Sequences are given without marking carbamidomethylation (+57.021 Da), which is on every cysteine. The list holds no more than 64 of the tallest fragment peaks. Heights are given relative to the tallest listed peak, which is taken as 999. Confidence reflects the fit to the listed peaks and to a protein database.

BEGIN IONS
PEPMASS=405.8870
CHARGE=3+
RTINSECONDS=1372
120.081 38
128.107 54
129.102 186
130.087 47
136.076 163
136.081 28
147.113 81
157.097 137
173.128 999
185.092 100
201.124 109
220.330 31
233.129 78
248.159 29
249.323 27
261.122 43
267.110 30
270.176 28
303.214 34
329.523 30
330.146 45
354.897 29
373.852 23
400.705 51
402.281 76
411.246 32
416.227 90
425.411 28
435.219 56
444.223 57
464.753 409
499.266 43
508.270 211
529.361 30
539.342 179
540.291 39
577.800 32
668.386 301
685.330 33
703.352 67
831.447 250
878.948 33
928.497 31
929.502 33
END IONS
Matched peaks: 173.128 (a2), 464.753 (y7^2), 668.386 (y5), 831.447 (y6), 508.270 (y8^2), 129.102 (y1-H2O), 539.342 (y4), 136.076 (imm. Y), 157.097 (int SP-CO), 201.124 (b2), 185.092 (int SP), 416.227 (y6^2), 147.113 (y1), 233.129 (int PY-CO), 402.281 (y3), 130.087 (y1-NH3), 261.122 (int PY), 499.266 (y8-H2O^2), 303.214 (y2), 929.502 (y7 13C), 928.497 (y7), 267.110 (int EH), 270.176 (y4^2)
Peptide call: TVSPYEHVRK, 99%
Formula: C54H86N16O16 | Bond coverage: 8 of 9 | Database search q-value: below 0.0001 | From protein: Coiled-coil domain-containing protein AGAP005037 isoform X1 (LOC113504335, A0A7E5WNY7) | Order not shown by the fragments: T1-V2

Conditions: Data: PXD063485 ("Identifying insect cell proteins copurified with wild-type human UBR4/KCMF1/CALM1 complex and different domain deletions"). The biological material was derived from Trichoplusia ni. The sample: strain: High Five cells; material: purified recombinant human UBR4/KCMF1/CALM1 complex with copurified insect proteins; extract: HisTrap affinity and size-exclusion purification. Protein digestion was performed with trypsin. Spectra were acquired by HCD fragmentation; the instrument was Orbitrap Exploris 480.